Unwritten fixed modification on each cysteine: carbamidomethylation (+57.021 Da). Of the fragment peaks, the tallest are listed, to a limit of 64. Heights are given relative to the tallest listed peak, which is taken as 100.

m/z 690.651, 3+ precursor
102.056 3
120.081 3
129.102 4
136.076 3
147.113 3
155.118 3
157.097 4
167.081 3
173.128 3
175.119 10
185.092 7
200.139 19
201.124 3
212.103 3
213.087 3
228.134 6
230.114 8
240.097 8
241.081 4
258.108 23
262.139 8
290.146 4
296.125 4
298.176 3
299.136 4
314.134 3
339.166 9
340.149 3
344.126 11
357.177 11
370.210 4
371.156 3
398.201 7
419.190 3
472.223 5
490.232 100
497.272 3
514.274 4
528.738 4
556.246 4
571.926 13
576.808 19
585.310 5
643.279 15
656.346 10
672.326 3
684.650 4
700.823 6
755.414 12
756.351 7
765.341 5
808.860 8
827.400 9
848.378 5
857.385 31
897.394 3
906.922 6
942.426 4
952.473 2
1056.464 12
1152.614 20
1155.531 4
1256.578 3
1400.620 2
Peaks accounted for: 175.119 y1 +R, 290.146 y2 +D, 419.190 y3 +E, 556.246 y4 +H, 643.279 y5 +S, 827.400 y7 +AI, 942.426 y8 +D, 1056.464 y9 +N, 528.738 y9++, 1155.531 y10 +V, 1256.578 y11 +T, 700.823 y13++ +GS, 765.341 y14++ +E, 808.860 y15++ +S, 857.385 y16++ +P, 571.926 y16+++, 906.922 y17++ +V, 258.108 b2 +QE, 357.177 b3 +V, 848.378 y16-H2O++, 240.097 b2-H2O, 241.081 b2-NH3, 339.166 b3-H2O, 340.149 b3-NH3, 897.394 b9-H2O, 230.114 a2, 684.650 precursor-H2O+++, 157.097 int. PS-CO, 167.081 int. PS-H2O, 173.128 int. TV-CO, 185.092 int. PS, 201.124 int. TV, 296.125 int. PSE-H2O, 314.134 int. PSE, 371.156 int. PSEG, 102.056 immonium E
Rank 1: QEVPSEGSTVNDAISHEDR
Conf.: near certain
Mods: none
Chemical formula: C83H132N26O36
Calculated monoisotopic mass: 2068.9298 Da
Cleavages seen: 15 of 18
Species: Marchantia polymorpha
Order not fixed by the main ion series: Q1-E2, G7-S8, A13-I14
Probably co-isolated: NIPSNVVAAGNPAR [z=2] - 228.134 b2, 514.274 y5, 585.310 y6, 656.346 y7, 755.414 y8, 1152.614 y12

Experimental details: Source species: Marchantia polymorpha. Conditions of this sample: run type: fraction series; material: thallus with rhizoids; pooled conditions: Tak-1, Tak-2, Mpfer-1, Mpmri-1; extract: strong cation exchange fractionation; fraction: SCX fraction 5. Digestion enzyme: trypsin. Peptides were fragmented with HCD and the spectra were recorded on Q Exactive Plus.